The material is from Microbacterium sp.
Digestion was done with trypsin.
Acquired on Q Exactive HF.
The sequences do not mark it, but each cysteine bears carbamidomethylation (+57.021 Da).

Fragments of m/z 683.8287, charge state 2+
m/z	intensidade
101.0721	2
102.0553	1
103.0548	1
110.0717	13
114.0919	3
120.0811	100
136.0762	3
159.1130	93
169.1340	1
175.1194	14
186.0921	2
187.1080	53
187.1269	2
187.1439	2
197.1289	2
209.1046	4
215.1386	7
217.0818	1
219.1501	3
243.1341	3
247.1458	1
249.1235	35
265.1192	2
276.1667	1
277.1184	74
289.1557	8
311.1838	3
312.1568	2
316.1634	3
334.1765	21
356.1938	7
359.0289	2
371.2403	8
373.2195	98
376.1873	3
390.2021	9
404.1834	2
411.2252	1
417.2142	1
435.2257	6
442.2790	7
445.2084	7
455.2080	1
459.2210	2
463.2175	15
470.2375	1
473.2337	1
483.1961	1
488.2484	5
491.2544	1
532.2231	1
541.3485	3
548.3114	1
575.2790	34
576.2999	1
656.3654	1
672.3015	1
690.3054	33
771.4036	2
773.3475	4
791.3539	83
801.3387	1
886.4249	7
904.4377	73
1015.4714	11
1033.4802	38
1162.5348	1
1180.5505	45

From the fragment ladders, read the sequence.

For precursor m/z 683.8287 and charge 2+: neutral mass 1365.643 Da.

Series: y; read from: C-terminus; start: water plus a proton (19.018):
y1 175.1194: +156.1016 = R
y2 276.1667: +101.0473 = T
y3 373.2195: +97.0528 = P
y4 488.2484: +115.0289 = D
y5 575.2790: +87.0306 = S
y6 690.3054: +115.0264 = D
y7 791.3539: +101.0485 = T
y8 904.4377: +113.0838 = L/I
y9 1033.4802: +129.0425 = E
y10 1180.5505: +147.0703 = F
How far from the last y ion to MH+? 186.10 = possibly S + V

Series: b; read from: N-terminus; start: a proton (1.007):
b2 187.1080: +186.1007 = possibly S + V
b3 334.1765: +147.0685 = F
b4 463.2175: +129.0410 = E
b5 576.2999: +113.0824 = L/I

What the steps support is (186.1007 Da)FELTDSDPTR; they leave the rest open. L stands for leucine or isoleucine, which have the same mass.

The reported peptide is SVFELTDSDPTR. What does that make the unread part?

186.1007 = SV (calculated 186.100)
Total: 1365.641 Da calculated, 1365.643 Da from the precursor.

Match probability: 99%
Fragment matches:
ion	m/z
imm(F)	120.08
y3	373.22
a2	159.11
y7	791.35
int FE	277.12
y8	904.44
b2	187.11
y10	1180.55
y9	1033.48
int FE-CO	249.12
y5	575.28
y6	690.31
b3	334.18
b4	463.22
y1	175.12
y9-H2O	1015.47
int FEL	390.20
int LT	215.14
y3-NH3	356.19
y8-H2O	886.42
b4-H2O	445.21
a4	435.23
y4	488.25
y7-H2O	773.35
b3-H2O	316.16
int VF-CO	219.15
int EL	243.13
int VFE	376.19
int LT-CO	187.14
int LT-H2O	197.13
y10-H2O	1162.53
int VF	247.15
a5	548.31
y2	276.17
b5	576.30
y4-H2O	470.24
y6-H2O	672.30
imm(E)	102.06
int TD	217.08